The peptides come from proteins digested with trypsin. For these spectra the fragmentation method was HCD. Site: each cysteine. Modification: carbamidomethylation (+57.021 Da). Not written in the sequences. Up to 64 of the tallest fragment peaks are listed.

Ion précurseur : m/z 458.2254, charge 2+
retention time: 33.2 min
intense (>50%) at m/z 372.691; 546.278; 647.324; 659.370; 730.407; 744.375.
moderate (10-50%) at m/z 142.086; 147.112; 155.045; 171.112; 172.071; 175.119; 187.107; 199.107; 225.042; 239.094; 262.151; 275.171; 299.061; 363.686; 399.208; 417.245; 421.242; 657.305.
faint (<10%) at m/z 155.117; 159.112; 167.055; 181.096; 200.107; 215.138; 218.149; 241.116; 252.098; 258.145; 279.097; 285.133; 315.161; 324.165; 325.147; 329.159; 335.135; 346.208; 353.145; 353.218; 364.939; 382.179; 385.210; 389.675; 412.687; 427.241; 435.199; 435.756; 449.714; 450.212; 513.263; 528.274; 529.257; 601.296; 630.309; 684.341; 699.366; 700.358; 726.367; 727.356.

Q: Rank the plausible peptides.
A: {"GNPTFHSR": "firm, 99%"}

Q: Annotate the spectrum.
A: 155.045 = b2-NH3; 171.112 = PT-CO internal; 172.071 = b2; 175.119 = y1; 181.096 = PT-H2O internal; 199.107 = PT internal; 252.098 = b3-NH3; 262.151 = y2; 285.133 = FH internal; 315.161 = y5-H2O++; 324.165 = y5++; 353.145 = b4-NH3; 363.686 = y6-H2O++; 372.691 = y6++; 382.179 = y3-NH3; 399.208 = y3; 449.714 = p-NH3++; 546.278 = y4; 647.324 = y5; 726.367 = y6-H2O; 727.356 = y6-NH3; 744.375 = y6

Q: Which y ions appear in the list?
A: y1, y2, y3, y4, y5 and y6.

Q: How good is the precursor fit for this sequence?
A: m/z (calc) = 458.2252; error = +0.4 ppm.

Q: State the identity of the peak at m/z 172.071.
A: The ion b2 accounts for m/z 172.071: the first 2 residues (GN), charge 1+.